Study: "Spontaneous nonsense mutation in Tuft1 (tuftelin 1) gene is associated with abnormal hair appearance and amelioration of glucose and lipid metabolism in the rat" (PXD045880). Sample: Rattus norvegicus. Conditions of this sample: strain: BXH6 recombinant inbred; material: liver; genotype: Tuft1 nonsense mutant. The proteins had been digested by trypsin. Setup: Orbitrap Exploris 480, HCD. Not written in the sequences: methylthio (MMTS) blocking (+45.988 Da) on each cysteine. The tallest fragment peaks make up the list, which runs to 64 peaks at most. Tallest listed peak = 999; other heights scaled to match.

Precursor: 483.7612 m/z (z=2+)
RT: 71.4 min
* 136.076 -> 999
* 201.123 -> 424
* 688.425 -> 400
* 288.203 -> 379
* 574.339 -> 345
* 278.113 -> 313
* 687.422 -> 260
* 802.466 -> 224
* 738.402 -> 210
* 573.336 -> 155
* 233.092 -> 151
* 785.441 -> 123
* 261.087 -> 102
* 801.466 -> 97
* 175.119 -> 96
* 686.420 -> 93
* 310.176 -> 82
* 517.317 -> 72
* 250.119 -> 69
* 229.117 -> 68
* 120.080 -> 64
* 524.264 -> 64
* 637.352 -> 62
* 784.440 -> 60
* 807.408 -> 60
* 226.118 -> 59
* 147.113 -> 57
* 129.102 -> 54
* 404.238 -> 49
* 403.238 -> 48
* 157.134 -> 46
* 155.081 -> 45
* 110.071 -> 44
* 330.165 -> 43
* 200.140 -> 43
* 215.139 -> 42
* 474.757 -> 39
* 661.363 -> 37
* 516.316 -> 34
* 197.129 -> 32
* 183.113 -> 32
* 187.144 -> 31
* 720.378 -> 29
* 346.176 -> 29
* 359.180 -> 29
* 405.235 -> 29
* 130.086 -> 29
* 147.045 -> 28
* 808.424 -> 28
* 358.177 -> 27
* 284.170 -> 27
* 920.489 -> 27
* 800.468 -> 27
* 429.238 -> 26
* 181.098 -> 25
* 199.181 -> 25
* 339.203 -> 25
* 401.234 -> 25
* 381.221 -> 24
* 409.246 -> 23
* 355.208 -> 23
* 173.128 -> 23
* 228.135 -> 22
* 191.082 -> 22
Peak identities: 129.10 y1-H2O, 130.09 y1-NH3, 136.08 immonium Y, 147.11 y1, 201.12 a2, 229.12 b2, 310.18 y2, 330.17 b3, 409.25 y3, 474.76 parent-H2O^2, 524.26 y4, 637.35 y5, 738.40 y6
Potential peptides: {"DLTLDVYK": "99%"}
Modified residues: none | Monoisotopic mass: 965.5070 Da | Precursor error: +0.9 ppm | Explained intensity: 34% | Bond coverage: 6 of 7 | From protein: ATP-binding cassette, subfamily A (ABC1), member 8a (Abca8a, D3ZCF8) | Residues: 507-514 | Precursor neutral mass: 965.508 Da | Stretches of unproven order: D1-L2